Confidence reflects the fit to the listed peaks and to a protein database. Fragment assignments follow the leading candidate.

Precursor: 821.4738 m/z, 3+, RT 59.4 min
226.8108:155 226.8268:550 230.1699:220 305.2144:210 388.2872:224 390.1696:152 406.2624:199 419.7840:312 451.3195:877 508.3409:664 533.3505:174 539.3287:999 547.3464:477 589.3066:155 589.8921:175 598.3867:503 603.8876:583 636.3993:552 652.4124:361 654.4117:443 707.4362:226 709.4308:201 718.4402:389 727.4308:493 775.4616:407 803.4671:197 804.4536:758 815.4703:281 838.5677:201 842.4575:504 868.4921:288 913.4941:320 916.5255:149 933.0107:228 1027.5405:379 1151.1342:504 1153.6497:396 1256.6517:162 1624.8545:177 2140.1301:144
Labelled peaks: 305.2144 = whole tag, 406.2624 = b1, 419.7840 = b2++, 451.3195 = y1, 547.3464 = b5++, 598.3867 = y2, 603.8876 = b6++, 654.4117 = b7++, 718.4402 = b8++, 727.4308 = y3, 775.4616 = b9++, 815.4703 = precursor-H2O+++, 838.5677 = b2, 842.4575 = y4, 868.4921 = b11++, 913.4941 = y5, 933.0107 = b12++, 1027.5405 = y6, 1256.6517 = y8, 1624.8545 = y12
Rank 1: (tmtpro)-TK(tmtpro)PSALTQNADEFK(tmtpro)
Certainty: very strong
Mods: a TMTpro tag on the N-terminus, a TMTpro tag on K2 and a TMTpro tag on K14 | Error: -0.1 ppm | Bond coverage: 11 of 13 | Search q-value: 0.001 | Organism: Bdellovibrio bacteriovorus | Stretches of unproven order: P3-A5

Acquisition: Proteolytic enzyme: trypsin. Spectra from Orbitrap Fusion Lumos.